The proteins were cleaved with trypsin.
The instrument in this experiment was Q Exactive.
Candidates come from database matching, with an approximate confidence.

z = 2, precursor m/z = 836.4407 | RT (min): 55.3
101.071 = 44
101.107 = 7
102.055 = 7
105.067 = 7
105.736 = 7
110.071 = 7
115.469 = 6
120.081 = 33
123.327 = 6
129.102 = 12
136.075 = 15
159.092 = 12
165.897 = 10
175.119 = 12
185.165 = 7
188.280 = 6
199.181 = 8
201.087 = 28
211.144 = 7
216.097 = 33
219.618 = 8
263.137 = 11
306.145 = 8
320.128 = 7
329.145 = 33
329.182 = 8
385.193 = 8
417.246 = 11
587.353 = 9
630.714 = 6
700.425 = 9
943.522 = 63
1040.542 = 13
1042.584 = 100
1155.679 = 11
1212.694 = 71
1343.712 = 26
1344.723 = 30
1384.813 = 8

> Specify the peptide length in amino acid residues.
15 residues in total.

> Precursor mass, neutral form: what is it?
Neutral mass: 1670.867 Da; formula: (m/z − 1.00728) × 2.

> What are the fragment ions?
175.119 y1 +R, 417.246 y3 +LE, 587.353 y5 +AV, 700.425 y6 +L, 943.522 y8 +NE, 1042.584 y9 +V, 1155.679 y10 +I, 1212.694 y11 +G, 201.087 b2 +AE, 329.145 b3 +Q, 101.071 Q immonium, 102.055 E immonium

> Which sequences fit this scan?
AEQMGIVNELAVLER
Conf.: confident